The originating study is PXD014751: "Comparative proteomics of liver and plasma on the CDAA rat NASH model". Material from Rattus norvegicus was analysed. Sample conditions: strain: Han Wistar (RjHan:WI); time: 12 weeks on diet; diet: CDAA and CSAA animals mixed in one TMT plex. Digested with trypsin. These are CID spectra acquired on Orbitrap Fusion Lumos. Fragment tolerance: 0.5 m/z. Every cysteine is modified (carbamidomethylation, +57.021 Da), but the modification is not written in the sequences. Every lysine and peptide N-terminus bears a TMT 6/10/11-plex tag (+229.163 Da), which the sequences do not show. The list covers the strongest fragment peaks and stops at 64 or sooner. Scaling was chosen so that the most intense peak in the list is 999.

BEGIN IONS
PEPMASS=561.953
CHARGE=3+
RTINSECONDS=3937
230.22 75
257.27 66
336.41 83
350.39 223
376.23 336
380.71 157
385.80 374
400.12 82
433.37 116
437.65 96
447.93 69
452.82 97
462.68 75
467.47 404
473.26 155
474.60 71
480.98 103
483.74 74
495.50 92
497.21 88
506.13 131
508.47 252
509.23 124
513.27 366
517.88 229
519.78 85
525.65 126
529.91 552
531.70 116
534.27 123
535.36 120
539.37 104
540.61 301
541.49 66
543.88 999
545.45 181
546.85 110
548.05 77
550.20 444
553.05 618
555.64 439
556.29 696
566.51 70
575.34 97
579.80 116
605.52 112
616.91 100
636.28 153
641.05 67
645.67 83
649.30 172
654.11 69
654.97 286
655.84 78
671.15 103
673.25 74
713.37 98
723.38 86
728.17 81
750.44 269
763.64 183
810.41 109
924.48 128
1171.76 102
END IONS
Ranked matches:
1) SGVYSSNSCHK (confidence 0.99)
Modifications: only the fixed ones; Elemental formula: C65[13C]8H116N18[15N]2O23S; Monoisotopic mass: 1682.8452 Da; Share of listed intensity explained: 27%; Taxon: Rattus norvegicus; Observed mass: 1682.837 Da; Order not fixed by the main ion series: S1-V3
Identified fragments: 376.23: y1; 513.27: y2; 257.27: y2(2+); 673.25: y3; 380.71: y4(2+); 350.39: y7(3+); 473.26: b3; 636.28: b4; 723.38: b5; 810.41: b6; 924.48: b7; 462.68: b7(2+); 506.13: b8(2+); 654.97: b10(2+); 497.21: b8-H2O(2+); 437.65: y5(2+) or y9(3+); 556.29: precursor-H2O(3+)